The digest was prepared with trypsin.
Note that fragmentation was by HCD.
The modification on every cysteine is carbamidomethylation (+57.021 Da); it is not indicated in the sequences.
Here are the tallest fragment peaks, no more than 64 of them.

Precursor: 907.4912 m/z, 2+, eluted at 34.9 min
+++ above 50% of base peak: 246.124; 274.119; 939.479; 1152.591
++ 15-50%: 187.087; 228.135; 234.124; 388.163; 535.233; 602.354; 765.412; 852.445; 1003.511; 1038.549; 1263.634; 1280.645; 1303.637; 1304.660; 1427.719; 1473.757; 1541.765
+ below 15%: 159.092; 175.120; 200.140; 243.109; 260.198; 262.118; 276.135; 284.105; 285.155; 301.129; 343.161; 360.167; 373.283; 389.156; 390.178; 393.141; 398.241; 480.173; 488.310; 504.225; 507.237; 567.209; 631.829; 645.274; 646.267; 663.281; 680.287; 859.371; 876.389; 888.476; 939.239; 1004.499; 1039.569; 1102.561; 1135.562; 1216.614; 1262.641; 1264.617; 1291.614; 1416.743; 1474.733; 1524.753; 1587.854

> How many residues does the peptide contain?
It has 16 residues.

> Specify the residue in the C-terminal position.
Arginine (R).

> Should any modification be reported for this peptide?
No modification to report.

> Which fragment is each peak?
y1	175.120
a2	200.140
b2	228.135
b4	398.241
y7	888.476
y8	1003.511
y9	1102.561
y10	1216.614
y11	1303.637
y12	1416.743
y13	1473.757

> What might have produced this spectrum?
1. INIGLSNVDQTEELIR (0.99)

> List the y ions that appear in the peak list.
y1, y7, y8, y9, y10, y11, y12 and y13.

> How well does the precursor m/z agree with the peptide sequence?
m/z (calc) = 907.4863; error = +5.3 ppm.

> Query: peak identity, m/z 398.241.
m/z 398.241 corresponds to b4, i.e. the first 4 residues (INIG), charge 1+.